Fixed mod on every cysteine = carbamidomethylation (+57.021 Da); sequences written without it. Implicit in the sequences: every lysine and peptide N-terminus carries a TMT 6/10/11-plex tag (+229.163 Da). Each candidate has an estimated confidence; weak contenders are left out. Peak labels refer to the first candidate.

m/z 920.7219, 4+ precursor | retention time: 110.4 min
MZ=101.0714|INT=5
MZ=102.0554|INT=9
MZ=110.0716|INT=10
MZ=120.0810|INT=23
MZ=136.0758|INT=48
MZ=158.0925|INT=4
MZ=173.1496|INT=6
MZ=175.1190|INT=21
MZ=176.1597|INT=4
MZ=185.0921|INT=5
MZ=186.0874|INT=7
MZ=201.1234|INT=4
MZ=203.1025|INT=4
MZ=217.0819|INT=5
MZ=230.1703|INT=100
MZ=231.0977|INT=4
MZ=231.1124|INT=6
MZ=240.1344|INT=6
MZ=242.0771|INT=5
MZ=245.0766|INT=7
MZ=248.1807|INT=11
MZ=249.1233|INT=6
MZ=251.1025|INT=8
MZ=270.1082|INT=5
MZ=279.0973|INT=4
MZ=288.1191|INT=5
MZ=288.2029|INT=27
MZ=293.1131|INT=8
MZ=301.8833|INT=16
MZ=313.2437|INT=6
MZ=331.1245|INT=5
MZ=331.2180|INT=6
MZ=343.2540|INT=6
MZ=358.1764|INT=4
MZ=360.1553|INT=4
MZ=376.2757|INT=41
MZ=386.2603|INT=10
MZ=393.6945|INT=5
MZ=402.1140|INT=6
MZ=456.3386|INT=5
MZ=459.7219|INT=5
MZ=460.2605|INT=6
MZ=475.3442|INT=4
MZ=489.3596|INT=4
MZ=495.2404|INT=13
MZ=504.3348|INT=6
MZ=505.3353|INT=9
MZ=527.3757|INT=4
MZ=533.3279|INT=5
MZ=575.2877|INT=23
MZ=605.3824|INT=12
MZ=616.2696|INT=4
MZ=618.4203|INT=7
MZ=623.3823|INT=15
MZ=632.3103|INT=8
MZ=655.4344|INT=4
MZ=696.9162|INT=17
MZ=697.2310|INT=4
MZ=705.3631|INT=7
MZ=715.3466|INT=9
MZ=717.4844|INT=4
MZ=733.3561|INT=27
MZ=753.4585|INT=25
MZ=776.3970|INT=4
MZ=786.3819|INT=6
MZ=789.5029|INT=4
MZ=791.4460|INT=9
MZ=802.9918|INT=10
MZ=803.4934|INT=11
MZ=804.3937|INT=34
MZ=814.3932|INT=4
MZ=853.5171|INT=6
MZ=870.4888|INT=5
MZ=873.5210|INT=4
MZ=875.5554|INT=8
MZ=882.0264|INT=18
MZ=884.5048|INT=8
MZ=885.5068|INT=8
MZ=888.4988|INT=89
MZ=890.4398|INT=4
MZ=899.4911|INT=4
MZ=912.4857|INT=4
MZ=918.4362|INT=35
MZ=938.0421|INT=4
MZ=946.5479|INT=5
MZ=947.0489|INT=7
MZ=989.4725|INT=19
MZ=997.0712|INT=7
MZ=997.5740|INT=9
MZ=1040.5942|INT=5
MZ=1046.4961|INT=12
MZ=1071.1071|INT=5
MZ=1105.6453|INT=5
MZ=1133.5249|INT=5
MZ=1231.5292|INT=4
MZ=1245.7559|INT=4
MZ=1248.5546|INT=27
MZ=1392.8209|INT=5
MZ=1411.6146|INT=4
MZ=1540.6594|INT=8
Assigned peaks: {"y1": 376.2757, "y2": 504.3348, "y3": 605.3824, "y5": 791.4460, "y6": 888.4988, "y7": 1245.7559, "y7²⁺": 623.3823, "y8": 1392.8209, "y8²⁺": 696.9162, "y9²⁺": 753.4585, "y10²⁺": 802.9918, "y11²⁺": 853.5171, "y12²⁺": 882.0264, "y13²⁺": 946.5479, "y14²⁺": 997.0712, "b1": 331.2180, "b2": 460.2605, "b3": 575.2877, "b4": 632.3103, "b5": 733.3561, "b6": 804.3937, "b7": 918.4362, "b8": 989.4725, "b9": 1046.4961, "b10": 1133.5249, "b11": 1248.5546, "b12": 1411.6146, "b13": 1540.6594, "y6-H2O": 870.4888, "y12-NH3²⁺": 873.5210, "y13-NH3²⁺": 938.0421, "b5-H2O": 715.3466, "b6-H2O": 786.3819, "b11-NH3": 1231.5292, "a5": 705.3631, "a6": 776.3970, "a7": 890.4398, "internal-AN-CO": 158.0925, "internal-AN": 186.0874, "internal-TV": 201.1234, "internal-TE-CO": 203.1025, "internal-ED-CO": 217.0819, "internal-TE": 231.0977, "internal-FT-H2O": 231.1124, "internal-ED": 245.0766, "internal-FT": 249.1233, "internal-DY-CO": 251.1025, "internal-TEG-H2O": 270.1082, "internal-DY": 279.0973, "internal-TEG": 288.1191, "internal-YE": 293.1131, "internal-AGSD": 331.1245, "internal-FK": 505.3353, "internal-IFK": 618.4203, "internal-VIFK": 717.4844, "imm. Q": 101.0714, "imm. E": 102.0554, "imm. F": 120.0810, "imm. Y": 136.0758, "tag ion": 230.1703, "y10²⁺ 13C": 803.4934, "y13²⁺ 13C": 947.0489, "y14²⁺ 13C": 997.5740}
Possible peptides:
#1 TEDGTANAGSDYEFTEGTVIFKPGETQK: high
Elemental formula: C153[13C]12H254N35[15N]3O56
Theoretical neutral mass: 3678.8510 Da

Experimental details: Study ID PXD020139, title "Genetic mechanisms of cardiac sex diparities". Source species: Mus musculus. Enzymatic digestion was performed using trypsin. Tandem mass spectra were obtained on Q Exactive HF by means of HCD fragmentation.